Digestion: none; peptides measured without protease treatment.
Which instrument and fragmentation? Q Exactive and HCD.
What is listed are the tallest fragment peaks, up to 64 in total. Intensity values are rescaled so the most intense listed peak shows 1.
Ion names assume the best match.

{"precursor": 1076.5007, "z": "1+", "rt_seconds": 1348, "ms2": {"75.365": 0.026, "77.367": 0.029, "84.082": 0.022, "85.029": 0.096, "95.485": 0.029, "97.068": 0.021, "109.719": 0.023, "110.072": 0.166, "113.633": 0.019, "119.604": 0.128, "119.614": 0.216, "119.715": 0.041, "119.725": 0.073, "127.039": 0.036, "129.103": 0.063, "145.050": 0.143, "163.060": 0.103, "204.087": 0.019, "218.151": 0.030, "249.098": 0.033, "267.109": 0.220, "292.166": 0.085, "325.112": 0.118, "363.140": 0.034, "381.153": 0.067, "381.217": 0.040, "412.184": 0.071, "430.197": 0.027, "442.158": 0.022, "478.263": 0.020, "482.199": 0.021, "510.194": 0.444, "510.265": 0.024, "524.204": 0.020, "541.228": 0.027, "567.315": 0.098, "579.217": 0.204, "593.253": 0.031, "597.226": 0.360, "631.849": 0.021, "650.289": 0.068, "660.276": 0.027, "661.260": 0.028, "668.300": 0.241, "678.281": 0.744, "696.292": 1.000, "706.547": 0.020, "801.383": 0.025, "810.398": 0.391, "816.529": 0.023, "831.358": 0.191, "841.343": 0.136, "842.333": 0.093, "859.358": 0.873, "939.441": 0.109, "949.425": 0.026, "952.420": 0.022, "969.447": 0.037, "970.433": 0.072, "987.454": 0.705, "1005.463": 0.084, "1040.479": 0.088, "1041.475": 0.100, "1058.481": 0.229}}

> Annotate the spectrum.
Imm-K-NH3 84.08
Imm-H 110.07
y2 218.15
b2 267.11
internal YK 292.17
b3 381.15
y3 381.22
internal SVYK 478.26
a4 482.20
b4 510.19
y5 567.32
b5-H2O 579.22
b5 597.23
a6 668.30
b6-H2O 678.28
b6 696.29
y7 810.40
a7 831.36
b7-H2O 841.34
b7-NH3 842.33
b7 859.36
y8 939.44
b8-H2O 969.45
b8-NH3 970.43
b8 987.45
prec-H2O 1058.48

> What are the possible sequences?
HENESVYKA
Conf.: secure

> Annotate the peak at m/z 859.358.
m/z 859.358 is assigned as b7, that is, the first 7 residues (HENESVY), charge 1+.